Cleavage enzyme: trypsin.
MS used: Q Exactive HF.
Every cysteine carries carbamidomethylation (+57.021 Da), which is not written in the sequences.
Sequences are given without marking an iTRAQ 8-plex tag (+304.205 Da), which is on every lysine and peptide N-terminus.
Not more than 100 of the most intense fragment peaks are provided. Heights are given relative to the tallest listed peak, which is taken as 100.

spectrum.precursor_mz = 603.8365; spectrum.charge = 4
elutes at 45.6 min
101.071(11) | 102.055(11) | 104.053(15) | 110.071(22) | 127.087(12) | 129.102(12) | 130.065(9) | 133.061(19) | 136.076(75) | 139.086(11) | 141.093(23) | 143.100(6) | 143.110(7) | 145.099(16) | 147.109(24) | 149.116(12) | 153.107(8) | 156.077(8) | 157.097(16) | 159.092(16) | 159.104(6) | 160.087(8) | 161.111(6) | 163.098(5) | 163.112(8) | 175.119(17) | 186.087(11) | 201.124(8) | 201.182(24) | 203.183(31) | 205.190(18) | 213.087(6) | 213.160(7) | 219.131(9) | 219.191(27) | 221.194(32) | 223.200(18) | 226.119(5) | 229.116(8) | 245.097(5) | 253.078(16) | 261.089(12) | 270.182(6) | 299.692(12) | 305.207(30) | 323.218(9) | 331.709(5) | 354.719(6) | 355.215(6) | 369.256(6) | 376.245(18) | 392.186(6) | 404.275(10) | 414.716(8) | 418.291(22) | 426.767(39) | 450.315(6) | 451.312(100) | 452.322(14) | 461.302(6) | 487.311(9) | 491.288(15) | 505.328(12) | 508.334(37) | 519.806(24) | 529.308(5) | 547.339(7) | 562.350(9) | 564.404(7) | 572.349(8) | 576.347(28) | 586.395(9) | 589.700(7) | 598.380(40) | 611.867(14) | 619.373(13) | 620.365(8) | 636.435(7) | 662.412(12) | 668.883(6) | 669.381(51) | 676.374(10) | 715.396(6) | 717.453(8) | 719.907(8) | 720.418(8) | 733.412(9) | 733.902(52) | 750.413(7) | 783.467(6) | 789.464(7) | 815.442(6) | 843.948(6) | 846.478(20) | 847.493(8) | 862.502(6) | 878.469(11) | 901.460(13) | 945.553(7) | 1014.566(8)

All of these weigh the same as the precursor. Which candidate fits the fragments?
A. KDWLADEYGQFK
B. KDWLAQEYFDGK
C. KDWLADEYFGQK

Answer: A (KDWLADEYGQFK).

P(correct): 99%
Assignments: 451.31 (y1) | 136.08 (Imm-Y) | 733.90 (b7²⁺) | 669.38 (b6²⁺) | 598.38 (y2) | 426.77 (b2²⁺) | 305.21 (tag ion) | 576.35 (b4²⁺) | 519.81 (b3²⁺) | 159.09 (Imm-W) | 611.87 (b5²⁺) | 299.69 (y2²⁺) | 102.06 (Imm-E) | 101.07 (Imm-Q) | 783.47 (y4) | 369.26 (b1²⁺) | 843.95 (b9²⁺) | 815.44 (b8²⁺) | 355.22 (y3-NH3²⁺)